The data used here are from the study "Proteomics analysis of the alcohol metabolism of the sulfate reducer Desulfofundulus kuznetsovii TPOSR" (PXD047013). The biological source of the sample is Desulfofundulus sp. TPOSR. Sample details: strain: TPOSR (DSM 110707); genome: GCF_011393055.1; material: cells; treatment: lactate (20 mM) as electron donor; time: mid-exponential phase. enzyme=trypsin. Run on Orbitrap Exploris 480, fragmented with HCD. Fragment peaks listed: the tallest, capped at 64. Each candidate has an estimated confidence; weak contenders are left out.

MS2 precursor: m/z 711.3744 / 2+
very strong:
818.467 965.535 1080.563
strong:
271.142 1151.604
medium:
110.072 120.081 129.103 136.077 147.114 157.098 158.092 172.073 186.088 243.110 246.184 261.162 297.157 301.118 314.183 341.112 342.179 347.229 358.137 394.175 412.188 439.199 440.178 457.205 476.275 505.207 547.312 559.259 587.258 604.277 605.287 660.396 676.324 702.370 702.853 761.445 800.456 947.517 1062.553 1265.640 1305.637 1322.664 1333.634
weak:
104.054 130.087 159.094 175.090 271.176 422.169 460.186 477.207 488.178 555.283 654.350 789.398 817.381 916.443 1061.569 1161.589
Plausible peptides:
#1 VGNADFGTLAETVK [high, 99%]
Calculated mass: 1420.7198 Da
Precursor error: +10.1 ppm
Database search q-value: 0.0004
Neutral mass: 1420.734 Da
Order not shown by the fragments: none
Peak assignments: y1 +K at 147.11, y2 +V at 246.18, y3 +T at 347.23, y4 +E at 476.28, y5 +A at 547.31, y6 +L at 660.40, y7 +T at 761.45, y8 +G at 818.47, y9 +F at 965.54, y10 +D at 1080.56, y11 +A at 1151.60, y12 +N at 1265.64, y13 +G at 1322.66, b2 +VG at 157.10, b3 +N at 271.14, b4 +A at 342.18, b5 +D at 457.21, b6 +F at 604.28, y1-NH3 at 130.09, y8-H2O at 800.46, y9-H2O at 947.52, y10-H2O at 1062.55, y13-NH3 at 1305.64, b5-H2O at 439.20, b5-NH3 at 440.18, a2 at 129.10, a4 at 314.18, precursor-H2O^2+ at 702.37, precursor-NH3^2+ at 702.85, internal NA-CO at 158.09, internal GN at 172.07, internal NA at 186.09, internal GNA at 243.11, internal NAD at 301.12, internal GNAD at 358.14, imm(F) at 120.08